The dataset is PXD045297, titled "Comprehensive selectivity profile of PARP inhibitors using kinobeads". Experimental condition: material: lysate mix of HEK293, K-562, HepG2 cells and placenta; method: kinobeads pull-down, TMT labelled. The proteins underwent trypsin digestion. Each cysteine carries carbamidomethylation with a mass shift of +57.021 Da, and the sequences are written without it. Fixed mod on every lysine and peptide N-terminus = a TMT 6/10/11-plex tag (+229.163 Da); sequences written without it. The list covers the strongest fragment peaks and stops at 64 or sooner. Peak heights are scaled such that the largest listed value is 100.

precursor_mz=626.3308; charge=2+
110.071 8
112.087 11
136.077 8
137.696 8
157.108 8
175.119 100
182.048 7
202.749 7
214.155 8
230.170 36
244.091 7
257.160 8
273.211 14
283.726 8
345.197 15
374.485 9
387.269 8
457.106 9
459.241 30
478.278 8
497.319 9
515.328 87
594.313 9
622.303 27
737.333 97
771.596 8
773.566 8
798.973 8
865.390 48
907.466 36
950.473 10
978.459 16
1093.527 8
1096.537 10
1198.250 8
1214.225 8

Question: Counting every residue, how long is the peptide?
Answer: Residue count: 8.

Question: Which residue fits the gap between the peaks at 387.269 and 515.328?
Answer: Delta = 128.059; match: glutamine (Q) (residue mass 128.059).

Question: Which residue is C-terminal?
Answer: R = arginine.

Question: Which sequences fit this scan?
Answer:
#1 DNYDQLVR - 99%

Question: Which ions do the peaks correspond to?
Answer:
y1 175.119
b4 737.333
y4 515.328
b5 865.390
cleaved tag 230.170
y7 907.466
b2 459.241
b3 622.303
b6 978.459
b1 345.197
Imm-R-NH3 112.087
a6 950.473
y4-H2O 497.319
a3 594.313
y1-H2O 157.108
y3 387.269
Imm-Y 136.077
y2-NH3 257.160
internal-DQ 244.091

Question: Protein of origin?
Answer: Casein kinase II subunit alpha (CSNK2A1, P68400), residues 237 to 244 (not unique: other genes encoding it, 2).